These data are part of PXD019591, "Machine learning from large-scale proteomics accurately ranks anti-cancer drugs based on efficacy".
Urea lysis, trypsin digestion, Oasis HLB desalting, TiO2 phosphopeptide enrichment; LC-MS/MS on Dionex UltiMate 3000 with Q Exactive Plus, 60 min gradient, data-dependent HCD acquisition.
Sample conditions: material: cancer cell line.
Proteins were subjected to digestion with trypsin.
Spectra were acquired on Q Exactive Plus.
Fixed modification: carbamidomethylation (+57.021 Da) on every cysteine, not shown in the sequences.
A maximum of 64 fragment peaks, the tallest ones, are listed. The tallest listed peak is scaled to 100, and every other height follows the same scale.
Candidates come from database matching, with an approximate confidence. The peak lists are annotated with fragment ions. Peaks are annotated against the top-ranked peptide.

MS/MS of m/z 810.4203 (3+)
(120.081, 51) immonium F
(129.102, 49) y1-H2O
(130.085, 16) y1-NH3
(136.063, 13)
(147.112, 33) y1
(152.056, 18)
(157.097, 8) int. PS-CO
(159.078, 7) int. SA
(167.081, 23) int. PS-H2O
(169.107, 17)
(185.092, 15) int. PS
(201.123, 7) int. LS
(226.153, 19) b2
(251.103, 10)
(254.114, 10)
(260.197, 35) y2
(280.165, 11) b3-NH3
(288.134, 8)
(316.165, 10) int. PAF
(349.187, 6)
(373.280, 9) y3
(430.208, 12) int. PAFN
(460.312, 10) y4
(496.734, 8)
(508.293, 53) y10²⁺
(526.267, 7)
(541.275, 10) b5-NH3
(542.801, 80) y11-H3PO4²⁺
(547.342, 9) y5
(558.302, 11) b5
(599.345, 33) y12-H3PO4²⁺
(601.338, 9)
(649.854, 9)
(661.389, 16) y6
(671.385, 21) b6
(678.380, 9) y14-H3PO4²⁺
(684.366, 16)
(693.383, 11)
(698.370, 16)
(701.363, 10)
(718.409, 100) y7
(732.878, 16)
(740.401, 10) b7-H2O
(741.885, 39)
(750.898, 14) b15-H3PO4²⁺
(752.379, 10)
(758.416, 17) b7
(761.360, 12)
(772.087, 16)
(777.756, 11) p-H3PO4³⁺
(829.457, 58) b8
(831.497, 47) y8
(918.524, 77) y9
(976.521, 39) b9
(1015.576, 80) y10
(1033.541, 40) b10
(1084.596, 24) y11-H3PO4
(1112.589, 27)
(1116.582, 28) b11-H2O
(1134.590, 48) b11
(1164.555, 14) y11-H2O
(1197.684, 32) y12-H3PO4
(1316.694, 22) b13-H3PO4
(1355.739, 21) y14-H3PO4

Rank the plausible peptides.
KPAFNLSAFGTLS(ph)PSLGNSSILK (0.99)

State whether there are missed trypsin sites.
No missed sites.

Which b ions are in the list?
b2, b5, b6, b7, b8, b9, b10 and b11.

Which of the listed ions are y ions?
y1, y2, y3, y4, y5, y6, y7, y8, y9 and y10.

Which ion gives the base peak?
Peak at m/z 718.409, assigned y7: the last 7 residues (GNSSILK), charge 1+.